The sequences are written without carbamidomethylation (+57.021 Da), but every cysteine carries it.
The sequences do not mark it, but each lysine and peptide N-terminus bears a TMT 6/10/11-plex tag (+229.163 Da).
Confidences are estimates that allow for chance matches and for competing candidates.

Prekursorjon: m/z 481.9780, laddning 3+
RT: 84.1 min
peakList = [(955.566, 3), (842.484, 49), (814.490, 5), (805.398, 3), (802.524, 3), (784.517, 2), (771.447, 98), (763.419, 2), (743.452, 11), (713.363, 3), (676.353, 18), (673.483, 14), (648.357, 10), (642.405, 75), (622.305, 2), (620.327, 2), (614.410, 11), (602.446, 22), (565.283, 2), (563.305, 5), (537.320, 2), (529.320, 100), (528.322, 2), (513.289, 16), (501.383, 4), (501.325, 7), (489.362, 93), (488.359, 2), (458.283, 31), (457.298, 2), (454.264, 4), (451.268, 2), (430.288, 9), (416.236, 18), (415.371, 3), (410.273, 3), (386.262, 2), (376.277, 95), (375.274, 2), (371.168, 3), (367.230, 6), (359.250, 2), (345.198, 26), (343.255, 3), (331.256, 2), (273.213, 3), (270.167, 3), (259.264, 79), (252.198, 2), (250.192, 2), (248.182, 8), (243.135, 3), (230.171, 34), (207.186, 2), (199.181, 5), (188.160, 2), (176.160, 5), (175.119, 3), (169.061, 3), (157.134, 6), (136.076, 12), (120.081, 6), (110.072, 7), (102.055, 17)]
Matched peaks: y1 376.28, y2 489.36, y3 602.45, y4 673.48, y5 802.52, b1 345.20, b2 458.28, b3 529.32, b4 642.41, b5 771.45, b6 842.48, b7 955.57, y1-17 359.25, y5-18 784.52, a2 430.29, a3 501.33, a4 614.41, a5 743.45, a6 814.49, internal-LE 243.14, Imm-E 102.06, tag ion 230.17
Top hit: DIALEALIK [0.99]
Modifications: only the fixed ones; Calculated monoisotopic mass: 1442.9114 Da; Share of listed intensity explained: 72%; Bond coverage: 8 of 8; Protein match: Probable ribosomal RNA small subunit methyltransferase B (rsmB, P94464); Position in protein: 8-16; Observed mass: 1442.912 Da; Order not fixed by the main ion series: none

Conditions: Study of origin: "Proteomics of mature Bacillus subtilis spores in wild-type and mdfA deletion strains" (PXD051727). Species: Bacillus subtilis PY79. Sample conditions: strain: PY79; material: mature spores; extract: high pH reversed-phase peptide fraction; fraction: 4. The protease here was trypsin. MS/MS acquired on Orbitrap Fusion.